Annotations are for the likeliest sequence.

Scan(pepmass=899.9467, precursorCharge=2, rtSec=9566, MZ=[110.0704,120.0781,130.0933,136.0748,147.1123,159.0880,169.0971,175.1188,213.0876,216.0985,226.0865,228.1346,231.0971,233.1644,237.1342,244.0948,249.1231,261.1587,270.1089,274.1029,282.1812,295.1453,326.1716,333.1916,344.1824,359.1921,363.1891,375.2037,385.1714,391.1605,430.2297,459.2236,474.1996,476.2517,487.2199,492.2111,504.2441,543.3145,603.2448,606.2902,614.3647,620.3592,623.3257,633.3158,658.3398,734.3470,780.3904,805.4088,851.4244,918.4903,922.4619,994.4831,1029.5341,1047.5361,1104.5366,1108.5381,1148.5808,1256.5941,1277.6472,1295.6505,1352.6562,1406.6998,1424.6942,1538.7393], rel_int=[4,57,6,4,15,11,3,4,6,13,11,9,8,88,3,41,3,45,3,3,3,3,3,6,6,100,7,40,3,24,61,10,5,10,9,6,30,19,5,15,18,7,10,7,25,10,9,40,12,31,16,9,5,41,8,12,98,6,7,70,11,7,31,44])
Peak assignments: 147.1123 y1; 359.1921 y3; 430.2297 y4; 543.3145 y5; 658.3398 y6; 805.4088 y7; 918.4903 y8; 1047.5361 y9; 1148.5808 y10; 1295.6505 y11; 1424.6942 y12; 1538.7393 y13; 261.1587 b2; 375.2037 b3; 504.2441 b4; 994.4831 b8; 1256.5941 b10; 1029.5341 y9-H2O; 1277.6472 y11-H2O; 487.2199 b4-NH3; 734.3470 b6-H2O; 233.1644 a2; 476.2517 a4; 169.0971 internal AP; 213.0876 internal PD; 216.0985 internal NE-CO; 228.1346 internal LN; 231.0971 internal TE; 244.0948 internal NE; 249.1231 internal FT; 282.1812 internal IAP; 326.1716 internal TEL-H2O; 344.1824 internal TEL; 391.1605 internal NEF; 492.2111 internal NEFT
Assignment: FLNEFTELFDIAPDK - 0.99
Modified residues: none | Error: -2.0 ppm | Matched intensity: 78% | Bond coverage: 12 of 14 | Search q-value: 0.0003

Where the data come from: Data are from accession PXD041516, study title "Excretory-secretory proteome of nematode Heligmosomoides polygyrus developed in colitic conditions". Sample from Heligmosomoides polygyrus bakeri. Conditions of this sample: material: excretory-secretory products; time: L4 stage (6 days post infection). Proteins were cut into peptides with trypsin. Spectra from LTQ Orbitrap Elite.